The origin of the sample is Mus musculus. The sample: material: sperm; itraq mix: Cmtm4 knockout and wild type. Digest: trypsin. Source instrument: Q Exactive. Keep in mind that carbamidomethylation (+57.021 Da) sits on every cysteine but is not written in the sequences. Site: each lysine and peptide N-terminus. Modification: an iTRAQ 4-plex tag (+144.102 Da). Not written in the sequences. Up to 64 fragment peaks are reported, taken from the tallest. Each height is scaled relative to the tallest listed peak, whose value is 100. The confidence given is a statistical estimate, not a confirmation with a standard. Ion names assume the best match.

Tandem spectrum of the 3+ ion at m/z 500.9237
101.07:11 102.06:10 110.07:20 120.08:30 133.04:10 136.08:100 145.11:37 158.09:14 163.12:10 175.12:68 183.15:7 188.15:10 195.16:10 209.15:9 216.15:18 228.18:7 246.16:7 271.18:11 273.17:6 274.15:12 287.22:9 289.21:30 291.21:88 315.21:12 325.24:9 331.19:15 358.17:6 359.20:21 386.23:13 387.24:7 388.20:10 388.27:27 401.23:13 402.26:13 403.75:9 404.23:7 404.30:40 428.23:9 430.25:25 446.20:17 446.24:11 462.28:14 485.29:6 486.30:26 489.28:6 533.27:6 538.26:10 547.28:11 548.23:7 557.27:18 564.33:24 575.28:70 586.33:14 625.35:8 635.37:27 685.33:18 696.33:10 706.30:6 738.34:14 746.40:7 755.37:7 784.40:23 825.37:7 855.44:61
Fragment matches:
* 291.21 = y1
* 404.30 = y2
* 564.33 = y3
* 635.37 = y4
* 359.20 = b2
* 446.24 = b3
* 575.28 = b4
* 738.34 = b5
* 746.40 = y5-NH3
* 428.23 = b3-H2O
* 557.27 = b4-H2O
* 547.28 = a4
* 101.07 = imm Q
* 102.06 = imm E
* 133.04 = imm C(cam)
* 136.08 = imm Y
* 145.11 = intact tag
Top hit: VDSEYQACLK [99%]
Explained intensity: 43%
Cleavages seen: 8 of 9
Protein match: RING-type E3 ubiquitin transferase (Marchf10, E9PX79)
Location: 25-34
Precursor neutral mass: 1499.749 Da
Residues the ladder does not order: V1-D2